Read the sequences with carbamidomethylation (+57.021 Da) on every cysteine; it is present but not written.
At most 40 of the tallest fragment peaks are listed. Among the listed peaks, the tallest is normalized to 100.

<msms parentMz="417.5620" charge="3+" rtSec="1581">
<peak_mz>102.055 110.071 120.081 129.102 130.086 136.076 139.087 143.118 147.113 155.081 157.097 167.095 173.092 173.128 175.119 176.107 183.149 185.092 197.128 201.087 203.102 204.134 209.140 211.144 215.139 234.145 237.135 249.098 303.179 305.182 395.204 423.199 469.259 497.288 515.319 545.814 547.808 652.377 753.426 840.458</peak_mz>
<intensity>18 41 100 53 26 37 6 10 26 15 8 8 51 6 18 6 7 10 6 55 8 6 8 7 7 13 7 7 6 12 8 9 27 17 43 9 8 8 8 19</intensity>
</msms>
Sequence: AELPSTHPLASK
Certainty: high
Not ruled out: -
Mods: none
Elemental formula: C55H91N15O18
Theoretical neutral mass: 1249.6667 Da
Precursor error: -2.0 ppm
Intensity explained: 59%
Protein: Uridine 5'-monophosphate synthase (UMPS, A0A9L0R509)
Taxon: Equus caballus
Explained peaks:
ion	m/z
y1 +K	147.113
y2 +S	234.145
y3 +A	305.182
y5 +PL	515.319
y6 +H	652.377
y7 +T	753.426
y8 +S	840.458
y9(2+) +P	469.259
b2 +AE	201.087
y1-18	129.102
y1-17	130.086
a2	173.092
internal PS-28	157.097
internal LP-28	183.149
internal PS	185.092
internal LP	211.144
internal PSTH	423.199
Imm-E	102.055
Imm-H	110.071

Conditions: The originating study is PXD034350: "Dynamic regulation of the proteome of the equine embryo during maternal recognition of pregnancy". The sample material stems from Equus caballus. Sample conditions: material: embryo (conceptus). Enzyme: trypsin. Tandem mass spectra were obtained on Q Exactive HF by means of HCD fragmentation.